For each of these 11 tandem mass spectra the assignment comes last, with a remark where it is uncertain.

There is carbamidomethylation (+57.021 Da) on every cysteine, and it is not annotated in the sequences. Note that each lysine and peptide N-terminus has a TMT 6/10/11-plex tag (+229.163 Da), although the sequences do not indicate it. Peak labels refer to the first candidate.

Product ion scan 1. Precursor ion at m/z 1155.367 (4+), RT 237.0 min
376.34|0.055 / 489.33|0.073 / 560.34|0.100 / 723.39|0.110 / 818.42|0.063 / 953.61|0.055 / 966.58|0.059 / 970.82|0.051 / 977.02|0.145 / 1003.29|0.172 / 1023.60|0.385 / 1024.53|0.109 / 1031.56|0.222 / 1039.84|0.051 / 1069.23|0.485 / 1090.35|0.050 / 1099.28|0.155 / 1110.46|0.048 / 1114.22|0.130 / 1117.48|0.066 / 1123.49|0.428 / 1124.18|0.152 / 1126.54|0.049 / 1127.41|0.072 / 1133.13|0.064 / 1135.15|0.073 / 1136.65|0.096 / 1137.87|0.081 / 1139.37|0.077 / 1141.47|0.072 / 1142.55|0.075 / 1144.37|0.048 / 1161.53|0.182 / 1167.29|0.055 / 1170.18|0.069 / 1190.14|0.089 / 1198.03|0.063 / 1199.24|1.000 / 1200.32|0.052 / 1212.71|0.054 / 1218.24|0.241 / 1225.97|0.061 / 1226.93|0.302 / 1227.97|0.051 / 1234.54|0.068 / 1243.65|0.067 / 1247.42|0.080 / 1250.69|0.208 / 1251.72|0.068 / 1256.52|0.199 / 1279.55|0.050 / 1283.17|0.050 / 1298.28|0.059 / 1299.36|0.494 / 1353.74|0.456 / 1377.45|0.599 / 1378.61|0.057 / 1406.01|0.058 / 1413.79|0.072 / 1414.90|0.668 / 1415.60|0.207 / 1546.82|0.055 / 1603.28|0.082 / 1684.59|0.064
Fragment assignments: y1 376.34, y2 489.33, y3 560.34, y4 723.39, b12++ 953.61, y6 966.58, b21+++ 977.02, b13++ 1003.29, y7 1023.60, y7 isotope 1024.53, b14++ or b22+++ 1031.56, b23+++ 1069.23, b24+++ 1123.49, y8 1136.65, b16++ 1170.18, b26+++ 1199.24, b17++ 1226.93, y9 1250.69, y9 isotope 1251.72, b28+++ 1256.52, y20-H2O++ 1298.28, b29+++ 1299.36, b30+++ 1353.74, b31+++ 1377.45, y10 1413.79, b32+++ or y32+++ 1414.90, b23++ 1603.28, b24++ 1684.59
Possible sequences:
1) FPLFGGWKTHYIVGYNLPSYEYLYNLGDQYALK as its M+1 isotope (95%)
Mods: only the fixed ones
Elemental formula: C216[13C]12H325N44[15N]3O55
Species: Rattus norvegicus

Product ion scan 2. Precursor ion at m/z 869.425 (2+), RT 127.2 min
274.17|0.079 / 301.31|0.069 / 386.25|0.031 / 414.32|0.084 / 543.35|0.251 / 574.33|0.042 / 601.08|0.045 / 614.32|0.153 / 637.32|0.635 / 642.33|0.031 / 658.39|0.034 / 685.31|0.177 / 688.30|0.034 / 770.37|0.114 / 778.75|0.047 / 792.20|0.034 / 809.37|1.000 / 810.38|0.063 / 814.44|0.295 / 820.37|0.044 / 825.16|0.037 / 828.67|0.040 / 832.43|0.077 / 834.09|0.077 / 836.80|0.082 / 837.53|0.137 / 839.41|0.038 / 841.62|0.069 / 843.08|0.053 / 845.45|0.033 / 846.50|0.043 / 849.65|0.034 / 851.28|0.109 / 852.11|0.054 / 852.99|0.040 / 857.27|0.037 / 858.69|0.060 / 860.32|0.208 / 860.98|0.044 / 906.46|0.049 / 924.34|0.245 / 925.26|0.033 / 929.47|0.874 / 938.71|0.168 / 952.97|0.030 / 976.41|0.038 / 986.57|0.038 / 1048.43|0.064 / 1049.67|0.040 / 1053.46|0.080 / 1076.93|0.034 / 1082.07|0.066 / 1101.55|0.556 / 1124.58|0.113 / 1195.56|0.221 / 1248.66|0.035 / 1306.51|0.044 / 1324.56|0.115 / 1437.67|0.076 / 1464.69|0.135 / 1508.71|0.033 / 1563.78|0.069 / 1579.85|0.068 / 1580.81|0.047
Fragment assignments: y2 274.17, b1 301.31, b2 414.32, b3 543.35, b4 614.32, y5 637.32, b5 685.31, y7 809.37, y7 isotope 810.38, b6 814.44, precursor-H2O++ 860.32, y8-H2O 906.46, y8 924.34, y8 isotope 925.26, b7 929.47, b8 986.57, y9 1053.46, b9 1101.55, y10 1124.58, y11 1195.56, b10 1248.66, y12-H2O 1306.51, y12 1324.56, y13 1437.67, b12 1464.69, b13 1563.78
Possible sequences:
1) AIEAAEN(deam)GDFSEVR (99%)
Mods: deamidation on N7
Elemental formula: C71[13C]4H117N18[15N]O28

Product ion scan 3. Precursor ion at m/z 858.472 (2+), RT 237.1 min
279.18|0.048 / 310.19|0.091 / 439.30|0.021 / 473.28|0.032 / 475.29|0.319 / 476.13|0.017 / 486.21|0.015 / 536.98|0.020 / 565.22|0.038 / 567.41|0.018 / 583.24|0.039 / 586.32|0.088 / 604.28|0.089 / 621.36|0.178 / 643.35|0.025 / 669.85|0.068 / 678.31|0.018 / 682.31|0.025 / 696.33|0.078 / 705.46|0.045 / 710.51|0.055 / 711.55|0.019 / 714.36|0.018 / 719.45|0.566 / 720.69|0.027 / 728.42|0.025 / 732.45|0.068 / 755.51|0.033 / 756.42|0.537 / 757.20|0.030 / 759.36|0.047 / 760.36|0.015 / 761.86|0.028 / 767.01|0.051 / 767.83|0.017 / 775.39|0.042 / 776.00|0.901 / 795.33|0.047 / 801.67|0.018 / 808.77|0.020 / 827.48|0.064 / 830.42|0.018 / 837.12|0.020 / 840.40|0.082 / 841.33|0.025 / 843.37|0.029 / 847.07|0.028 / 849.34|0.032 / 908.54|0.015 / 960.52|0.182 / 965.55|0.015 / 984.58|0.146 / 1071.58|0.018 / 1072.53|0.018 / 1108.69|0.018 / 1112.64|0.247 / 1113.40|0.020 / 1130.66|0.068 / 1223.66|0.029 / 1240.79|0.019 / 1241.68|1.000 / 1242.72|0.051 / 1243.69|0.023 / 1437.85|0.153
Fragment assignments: y2 279.18, b2 473.28, y4 475.29, y4 isotope 476.13, b3 586.32, y5 604.28, b4 643.35, y6-H2O 714.36, a5 728.42, y6 732.45, b5 756.42, a6 827.48, y7-H2O 843.37, y8 960.52, b7 984.58, b8 1112.64, y10 1130.66, b9-H2O 1223.66, b9 1241.68, b9 isotope 1242.72, b11 1437.85
Possible sequences:
1) DQIGIVEQEPVLF (99%)
Mods: only the fixed ones
Elemental formula: C76[13C]4H127N16[15N]O24
Termini: one end was not made by the enzyme

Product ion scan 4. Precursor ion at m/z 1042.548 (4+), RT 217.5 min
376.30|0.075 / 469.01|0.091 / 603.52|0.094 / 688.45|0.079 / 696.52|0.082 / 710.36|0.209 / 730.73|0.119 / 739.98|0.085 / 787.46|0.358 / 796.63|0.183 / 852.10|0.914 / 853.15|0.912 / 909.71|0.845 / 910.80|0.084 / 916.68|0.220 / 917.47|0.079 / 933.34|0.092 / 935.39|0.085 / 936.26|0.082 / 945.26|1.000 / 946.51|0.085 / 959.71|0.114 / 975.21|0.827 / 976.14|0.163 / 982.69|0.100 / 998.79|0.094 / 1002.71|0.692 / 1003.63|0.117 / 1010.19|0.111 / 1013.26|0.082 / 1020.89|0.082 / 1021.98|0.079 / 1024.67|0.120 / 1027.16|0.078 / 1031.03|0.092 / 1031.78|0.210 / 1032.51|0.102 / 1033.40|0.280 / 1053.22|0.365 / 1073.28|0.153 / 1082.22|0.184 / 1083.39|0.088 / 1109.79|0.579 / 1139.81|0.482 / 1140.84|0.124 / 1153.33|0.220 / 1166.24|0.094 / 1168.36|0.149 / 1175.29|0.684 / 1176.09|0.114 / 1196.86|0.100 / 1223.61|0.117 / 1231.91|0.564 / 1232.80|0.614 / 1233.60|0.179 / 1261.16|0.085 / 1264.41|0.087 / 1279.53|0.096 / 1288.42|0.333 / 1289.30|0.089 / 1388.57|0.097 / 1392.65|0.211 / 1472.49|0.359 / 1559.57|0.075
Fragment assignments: y1 376.30, b7++ 469.01, y10++ 688.45, b12++ or y17-H2O+++ 696.52, b5 710.36, b13++ 739.98, b14++ 796.63, y13++ 852.10, b16++ 909.71, y14++ 916.68, y15++ 945.26, b17++ 975.21, y16++ 1002.71, b18++ 1031.78, b8-NH3 1032.51, y17++ 1053.22, b19-H2O++ 1073.28, b19++ 1082.22, y18++ 1109.79, b20++ 1139.81, y30+++ 1153.33, y19-H2O++ 1166.24, b21++ 1168.36, y19++ 1175.29, b10 1223.61, y20++ 1231.91, b22++ 1232.80, b34+++ 1264.41, y21++ 1288.42, y23++ 1388.57, y25++ 1472.49, y27++ 1559.57
Possible sequences:
1) AQGSHPELSSPASILIMLTDGEPTEGETDRSQILK as its M+1 isotope (99%)
Mods: only the fixed ones
Elemental formula: C173[13C]8H299N45[15N]2O62S
Species: Rattus norvegicus

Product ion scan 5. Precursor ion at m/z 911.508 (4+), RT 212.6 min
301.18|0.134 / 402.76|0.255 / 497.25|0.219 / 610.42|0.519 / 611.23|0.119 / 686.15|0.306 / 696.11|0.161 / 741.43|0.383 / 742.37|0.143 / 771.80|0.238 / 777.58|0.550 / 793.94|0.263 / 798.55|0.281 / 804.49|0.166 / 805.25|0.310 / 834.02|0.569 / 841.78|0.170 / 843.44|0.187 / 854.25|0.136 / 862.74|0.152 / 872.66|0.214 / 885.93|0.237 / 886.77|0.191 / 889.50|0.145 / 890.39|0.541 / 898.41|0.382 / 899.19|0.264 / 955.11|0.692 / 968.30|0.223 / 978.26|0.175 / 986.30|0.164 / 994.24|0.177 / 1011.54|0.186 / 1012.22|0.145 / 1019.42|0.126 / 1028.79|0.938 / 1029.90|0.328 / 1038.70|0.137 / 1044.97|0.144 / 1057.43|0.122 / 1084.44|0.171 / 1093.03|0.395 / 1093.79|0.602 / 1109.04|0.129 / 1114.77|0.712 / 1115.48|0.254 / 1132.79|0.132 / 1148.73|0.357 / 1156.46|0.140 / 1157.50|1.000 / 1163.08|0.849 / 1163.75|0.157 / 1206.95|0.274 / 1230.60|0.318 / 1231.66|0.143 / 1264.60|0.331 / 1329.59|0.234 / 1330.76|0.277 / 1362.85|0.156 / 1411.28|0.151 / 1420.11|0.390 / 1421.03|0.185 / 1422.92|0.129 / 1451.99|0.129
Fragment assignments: b1 301.18, y3++ 402.76, b3 497.25, b4 610.42, b4 isotope 611.23, y6++ 696.11, b5 741.43, b5 isotope 742.37, y7++ 777.58, b13++ 793.94, b6 798.55, y3 804.49, y14+++ 805.25, y8++ 834.02, y15+++ 843.44, y10++ 955.11, y11++ 1028.79, b17++ 1044.97, y12++ 1093.03, y23+++ 1114.77, b9 1115.48, y13++ 1157.50, y14++ 1206.95, b10 1230.60, b10 isotope 1231.66, y15++ 1264.60, b11 1329.59, b21++ 1420.11, y18++ 1422.92
Possible sequences:
1) APVIMGSTEDVQEFLEIYNKDKAK as its M+1 isotope (95%)
Mods: only the fixed ones
Elemental formula: C153[13C]16H273N33[15N]4O48S
Species: Rattus norvegicus

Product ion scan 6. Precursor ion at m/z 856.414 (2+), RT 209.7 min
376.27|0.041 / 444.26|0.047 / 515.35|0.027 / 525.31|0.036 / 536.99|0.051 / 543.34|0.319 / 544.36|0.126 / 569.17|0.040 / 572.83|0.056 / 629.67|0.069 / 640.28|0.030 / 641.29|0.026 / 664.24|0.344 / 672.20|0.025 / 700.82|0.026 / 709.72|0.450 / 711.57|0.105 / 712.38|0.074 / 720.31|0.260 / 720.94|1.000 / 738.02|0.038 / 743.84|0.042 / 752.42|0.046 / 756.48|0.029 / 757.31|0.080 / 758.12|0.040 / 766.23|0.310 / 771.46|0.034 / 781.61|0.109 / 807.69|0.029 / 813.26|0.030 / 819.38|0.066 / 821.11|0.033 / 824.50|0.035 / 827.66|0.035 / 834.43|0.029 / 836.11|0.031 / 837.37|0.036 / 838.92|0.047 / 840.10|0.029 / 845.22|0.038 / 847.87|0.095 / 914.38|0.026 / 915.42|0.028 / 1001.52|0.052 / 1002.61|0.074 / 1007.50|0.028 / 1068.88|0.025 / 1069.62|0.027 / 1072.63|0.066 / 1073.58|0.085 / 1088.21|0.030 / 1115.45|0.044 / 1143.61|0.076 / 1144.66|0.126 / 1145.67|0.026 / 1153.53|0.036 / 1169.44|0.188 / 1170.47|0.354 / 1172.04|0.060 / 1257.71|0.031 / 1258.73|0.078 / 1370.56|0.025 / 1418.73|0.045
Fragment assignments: b2 444.26, a3 515.35, b3-H2O 525.31, b3 543.34, b3 isotope 544.36, y4 569.17, y5 640.28, y6 711.57, b7 1001.52, b8 1072.63, b9 1143.61, y10 1169.44, b10 1257.71
Possible sequences:
1) LTVPDDMAANCIY (80%)

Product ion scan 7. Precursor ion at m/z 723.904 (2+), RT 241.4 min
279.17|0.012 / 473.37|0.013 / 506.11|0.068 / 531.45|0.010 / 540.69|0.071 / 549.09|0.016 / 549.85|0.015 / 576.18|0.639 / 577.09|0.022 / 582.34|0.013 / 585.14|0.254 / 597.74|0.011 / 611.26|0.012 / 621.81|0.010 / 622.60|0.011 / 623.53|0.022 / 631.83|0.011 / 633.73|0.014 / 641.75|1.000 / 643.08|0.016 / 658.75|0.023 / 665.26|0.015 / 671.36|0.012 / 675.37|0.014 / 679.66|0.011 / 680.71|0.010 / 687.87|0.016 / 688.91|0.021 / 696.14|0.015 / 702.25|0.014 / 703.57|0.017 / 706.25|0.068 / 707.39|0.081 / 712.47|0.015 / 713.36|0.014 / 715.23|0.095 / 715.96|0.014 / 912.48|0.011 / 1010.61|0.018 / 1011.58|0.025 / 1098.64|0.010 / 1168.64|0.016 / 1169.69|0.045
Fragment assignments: precursor-H2O++ 715.23
Possible sequences:
1) GVPVAEEVSALF (80%)

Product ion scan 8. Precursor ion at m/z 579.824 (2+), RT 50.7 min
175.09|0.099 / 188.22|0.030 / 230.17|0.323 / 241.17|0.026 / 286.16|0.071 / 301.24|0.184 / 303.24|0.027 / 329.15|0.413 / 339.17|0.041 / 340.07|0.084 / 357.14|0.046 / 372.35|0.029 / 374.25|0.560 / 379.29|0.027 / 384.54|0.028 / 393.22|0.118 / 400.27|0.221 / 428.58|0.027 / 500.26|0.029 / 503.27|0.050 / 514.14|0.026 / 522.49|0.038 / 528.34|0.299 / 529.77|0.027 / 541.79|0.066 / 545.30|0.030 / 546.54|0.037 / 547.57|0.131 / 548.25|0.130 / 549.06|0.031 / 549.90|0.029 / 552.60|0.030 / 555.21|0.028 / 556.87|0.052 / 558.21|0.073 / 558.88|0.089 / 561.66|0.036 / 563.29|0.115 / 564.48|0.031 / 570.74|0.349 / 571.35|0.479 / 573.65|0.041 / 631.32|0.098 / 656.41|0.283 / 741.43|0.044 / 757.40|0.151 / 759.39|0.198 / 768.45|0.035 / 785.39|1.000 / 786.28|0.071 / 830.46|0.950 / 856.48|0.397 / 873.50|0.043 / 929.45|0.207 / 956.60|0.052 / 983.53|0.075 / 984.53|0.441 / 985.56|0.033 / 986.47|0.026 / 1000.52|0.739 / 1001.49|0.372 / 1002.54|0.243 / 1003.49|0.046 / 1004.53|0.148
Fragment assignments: y1 175.09, y2-NH3 286.16, a1 301.24, y2 303.24, b1 329.15, y3-NH3 357.14, a2 372.35, y3 374.25, b2 400.27, a3 500.26, y4 503.27, b3 528.34, precursor-H2O++ 570.74, y5 631.32, b4 656.41, y6-H2O 741.43, y6 759.39, b5-NH3 768.45, b5 785.39, b5 isotope 786.28, y7 830.46, b6 856.48, b7 984.53, b7 isotope 985.56
Possible sequences:
1) VAQQEAQR (99%)
Mods: only the fixed ones
Elemental formula: C45[13C]4H84N15[15N]O16
Species: Rattus norvegicus
Termini: one end was not made by the enzyme

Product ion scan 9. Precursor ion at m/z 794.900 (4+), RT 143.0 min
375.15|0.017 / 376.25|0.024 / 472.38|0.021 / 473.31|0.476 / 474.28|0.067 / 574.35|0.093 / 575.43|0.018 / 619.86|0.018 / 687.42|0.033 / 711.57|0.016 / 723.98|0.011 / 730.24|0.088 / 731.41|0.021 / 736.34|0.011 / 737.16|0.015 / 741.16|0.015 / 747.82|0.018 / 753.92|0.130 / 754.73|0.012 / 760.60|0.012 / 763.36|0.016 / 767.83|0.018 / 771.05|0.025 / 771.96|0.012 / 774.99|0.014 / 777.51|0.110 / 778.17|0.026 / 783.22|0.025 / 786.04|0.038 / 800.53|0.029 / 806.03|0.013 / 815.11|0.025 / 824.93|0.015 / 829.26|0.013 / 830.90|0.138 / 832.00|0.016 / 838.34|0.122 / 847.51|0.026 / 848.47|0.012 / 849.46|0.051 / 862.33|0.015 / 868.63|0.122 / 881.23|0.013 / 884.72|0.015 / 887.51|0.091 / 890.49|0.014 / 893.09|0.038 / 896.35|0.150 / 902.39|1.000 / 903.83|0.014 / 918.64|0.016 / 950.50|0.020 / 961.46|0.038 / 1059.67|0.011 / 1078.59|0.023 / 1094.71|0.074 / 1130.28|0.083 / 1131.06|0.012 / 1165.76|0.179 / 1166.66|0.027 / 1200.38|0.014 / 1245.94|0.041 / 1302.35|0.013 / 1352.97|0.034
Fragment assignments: y1 376.25, y2 473.31, y2 isotope 474.28, y3 574.35, y3 isotope 575.43, y4 687.42, b11++ 815.11, y11-NH3++ or y11-H2O++ 830.90, y5 847.51, y5 isotope 848.47, b5 849.46, b19+++ 902.39, b7 1078.59, b14++ 1094.71, b15++ 1130.28, b16++ 1165.76, b17++ 1245.94, b19++ 1352.97
Possible sequences:
1) YN(deam)EVLTQCCTESDKAACLTPK (90%)
Mods: deamidation on N2
Elemental formula: C126[13C]12H225N30[15N]3O45S3
Species: Rattus norvegicus

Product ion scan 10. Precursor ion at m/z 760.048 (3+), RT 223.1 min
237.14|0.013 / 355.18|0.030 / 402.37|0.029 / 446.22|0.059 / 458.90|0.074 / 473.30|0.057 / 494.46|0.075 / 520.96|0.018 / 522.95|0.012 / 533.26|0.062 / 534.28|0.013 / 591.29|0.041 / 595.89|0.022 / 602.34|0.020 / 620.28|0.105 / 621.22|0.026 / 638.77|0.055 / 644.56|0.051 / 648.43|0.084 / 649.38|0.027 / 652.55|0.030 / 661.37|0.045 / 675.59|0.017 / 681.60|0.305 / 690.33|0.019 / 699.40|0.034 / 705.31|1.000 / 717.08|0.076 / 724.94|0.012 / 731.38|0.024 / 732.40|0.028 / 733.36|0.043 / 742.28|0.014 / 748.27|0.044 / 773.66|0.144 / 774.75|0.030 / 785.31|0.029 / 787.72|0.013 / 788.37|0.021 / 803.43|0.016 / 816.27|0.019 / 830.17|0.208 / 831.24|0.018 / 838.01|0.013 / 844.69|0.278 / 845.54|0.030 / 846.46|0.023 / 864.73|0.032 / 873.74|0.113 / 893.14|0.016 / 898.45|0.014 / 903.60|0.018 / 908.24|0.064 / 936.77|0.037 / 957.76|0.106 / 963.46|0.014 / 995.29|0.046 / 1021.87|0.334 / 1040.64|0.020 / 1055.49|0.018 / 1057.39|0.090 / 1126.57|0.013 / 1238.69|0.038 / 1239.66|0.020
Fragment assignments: y5 591.29, y12++ 681.60, b13++ 844.69, b15++ 957.76, b16++ 1021.87, b17++ 1057.39
Possible sequences:
1) GFQQILAGDYDHLPEQAF (99%)
Mods: only the fixed ones
Elemental formula: C102[13C]4H153N24[15N]O31
Termini: one end was not made by the enzyme

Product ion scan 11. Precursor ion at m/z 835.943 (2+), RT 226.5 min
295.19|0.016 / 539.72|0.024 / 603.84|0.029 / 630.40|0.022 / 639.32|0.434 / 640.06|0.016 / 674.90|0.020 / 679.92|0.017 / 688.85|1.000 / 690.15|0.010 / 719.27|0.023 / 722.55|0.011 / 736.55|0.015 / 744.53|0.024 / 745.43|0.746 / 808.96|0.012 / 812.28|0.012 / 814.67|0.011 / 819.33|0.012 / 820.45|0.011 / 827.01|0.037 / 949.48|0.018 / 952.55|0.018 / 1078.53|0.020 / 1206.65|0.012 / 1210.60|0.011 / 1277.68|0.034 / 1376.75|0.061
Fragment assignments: y2 295.19, b5 719.27, precursor-H2O++ 827.01, b9 1206.65, b10 1277.68, b11 1376.75
Possible sequences:
1) LASAFTEEQAVLY (90%)
Mods: only the fixed ones
Elemental formula: C74[13C]4H120N15[15N]O24
Species: Rattus norvegicus
Termini: one end was not made by the enzyme

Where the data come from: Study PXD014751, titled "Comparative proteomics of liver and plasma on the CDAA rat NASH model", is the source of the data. In terms of species, the sample is from Rattus norvegicus. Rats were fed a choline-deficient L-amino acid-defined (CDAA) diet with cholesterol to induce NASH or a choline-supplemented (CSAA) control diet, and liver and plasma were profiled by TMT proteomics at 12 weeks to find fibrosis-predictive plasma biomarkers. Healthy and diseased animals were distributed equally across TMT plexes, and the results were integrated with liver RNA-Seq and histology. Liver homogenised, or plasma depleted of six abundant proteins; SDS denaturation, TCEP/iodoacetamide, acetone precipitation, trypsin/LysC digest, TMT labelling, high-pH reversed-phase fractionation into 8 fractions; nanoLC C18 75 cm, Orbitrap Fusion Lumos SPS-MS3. Sample conditions: strain: Han Wistar (RjHan:WI); time: 12 weeks on diet; diet: CDAA and CSAA animals mixed in one TMT plex. Protease: trypsin. Fragmentation: CID; instrument: Orbitrap Fusion Lumos. MS2 resolution: low (0.5 m/z tolerance).